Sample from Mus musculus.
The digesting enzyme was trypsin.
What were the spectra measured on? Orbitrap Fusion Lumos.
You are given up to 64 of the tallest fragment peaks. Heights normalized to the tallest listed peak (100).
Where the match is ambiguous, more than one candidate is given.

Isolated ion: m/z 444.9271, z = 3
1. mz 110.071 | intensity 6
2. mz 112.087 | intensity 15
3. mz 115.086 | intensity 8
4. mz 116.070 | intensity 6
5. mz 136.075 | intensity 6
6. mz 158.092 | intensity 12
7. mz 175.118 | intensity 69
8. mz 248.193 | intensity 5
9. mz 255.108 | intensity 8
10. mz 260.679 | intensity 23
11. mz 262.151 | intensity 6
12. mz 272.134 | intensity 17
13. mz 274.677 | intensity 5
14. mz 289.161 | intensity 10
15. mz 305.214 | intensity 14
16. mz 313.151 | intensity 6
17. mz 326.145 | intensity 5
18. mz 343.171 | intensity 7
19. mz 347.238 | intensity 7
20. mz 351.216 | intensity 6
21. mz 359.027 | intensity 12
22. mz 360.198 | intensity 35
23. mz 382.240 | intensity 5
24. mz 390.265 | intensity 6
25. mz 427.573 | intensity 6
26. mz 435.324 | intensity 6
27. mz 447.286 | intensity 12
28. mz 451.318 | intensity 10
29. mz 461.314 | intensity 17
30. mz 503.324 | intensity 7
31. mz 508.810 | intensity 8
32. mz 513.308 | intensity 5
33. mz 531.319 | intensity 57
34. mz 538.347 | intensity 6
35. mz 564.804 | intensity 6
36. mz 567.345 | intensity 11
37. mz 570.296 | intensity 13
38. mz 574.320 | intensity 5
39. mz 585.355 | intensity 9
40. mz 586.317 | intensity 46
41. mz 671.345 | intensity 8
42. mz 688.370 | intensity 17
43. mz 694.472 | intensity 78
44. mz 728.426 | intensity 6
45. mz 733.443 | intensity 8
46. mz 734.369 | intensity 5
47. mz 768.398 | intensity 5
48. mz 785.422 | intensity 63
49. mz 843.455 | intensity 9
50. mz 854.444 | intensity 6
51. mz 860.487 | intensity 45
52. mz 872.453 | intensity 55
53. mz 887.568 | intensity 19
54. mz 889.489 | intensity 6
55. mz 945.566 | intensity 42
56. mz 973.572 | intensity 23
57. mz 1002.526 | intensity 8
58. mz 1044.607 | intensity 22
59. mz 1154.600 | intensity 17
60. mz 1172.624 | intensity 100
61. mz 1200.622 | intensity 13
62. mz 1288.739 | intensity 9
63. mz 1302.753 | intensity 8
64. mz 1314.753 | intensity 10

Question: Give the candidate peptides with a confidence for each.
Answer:
* (tmtpro)-RSPTNLANR (prob. 99%)

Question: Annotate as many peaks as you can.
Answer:
m/z 112.09: imm(R-NH3)
m/z 158.09: y1-NH3
m/z 175.12: y1
m/z 272.13: y2-NH3
m/z 274.68: b2++
m/z 289.16: y2
m/z 305.21: whole tag
m/z 313.15: PTN internal
m/z 343.17: y3-NH3
m/z 360.20: y3
m/z 461.31: b1
m/z 531.32: b2-NH3
m/z 570.30: y5-NH3
m/z 671.35: y6-NH3
m/z 688.37: y6
m/z 768.40: y7-NH3
m/z 785.42: y7
m/z 843.46: b5-NH3
m/z 854.44: y8-H2O
m/z 860.49: b5
m/z 872.45: y8
m/z 973.57: b6
m/z 1044.61: b7